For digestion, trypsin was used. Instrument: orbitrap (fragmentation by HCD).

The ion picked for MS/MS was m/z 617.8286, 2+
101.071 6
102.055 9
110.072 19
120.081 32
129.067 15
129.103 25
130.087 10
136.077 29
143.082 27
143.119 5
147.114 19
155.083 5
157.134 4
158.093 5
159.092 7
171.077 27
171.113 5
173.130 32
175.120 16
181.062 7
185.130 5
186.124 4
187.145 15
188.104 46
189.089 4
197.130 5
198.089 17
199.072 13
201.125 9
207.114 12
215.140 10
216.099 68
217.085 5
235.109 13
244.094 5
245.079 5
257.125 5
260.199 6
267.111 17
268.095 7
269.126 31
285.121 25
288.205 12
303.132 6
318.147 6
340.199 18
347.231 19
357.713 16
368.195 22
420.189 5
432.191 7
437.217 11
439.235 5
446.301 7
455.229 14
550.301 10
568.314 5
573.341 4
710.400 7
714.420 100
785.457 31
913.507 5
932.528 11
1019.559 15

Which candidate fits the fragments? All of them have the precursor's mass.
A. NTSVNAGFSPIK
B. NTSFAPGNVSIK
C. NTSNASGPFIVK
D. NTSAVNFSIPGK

Selected: B, NTSFAPGNVSIK.

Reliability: almost certain, 99%
Marked peaks: imm F = 120.081; y1-H2O = 129.103; y1-NH3 = 130.087; y1 = 147.114; int. PG = 155.083; int. TS-H2O = 171.077; int. SI-CO = 173.130; a2 = 188.104; int. TS = 189.089; b2-H2O = 198.089; b2-NH3 = 199.072; int. SI = 201.125; int. SF-CO = 207.114; b2 = 216.099; int. SF = 235.109; y2 = 260.199; int. PGN = 269.126; b3-H2O = 285.121; b3 = 303.132; y3 = 347.231; y7++ = 357.713; int. PGNV = 368.195; b4-H2O = 432.191; y4 = 446.301; int. PGNVS = 455.229; int. PGNVSI = 568.314; y7 = 714.420; y8 = 785.457; y9 = 932.528; y10 = 1019.559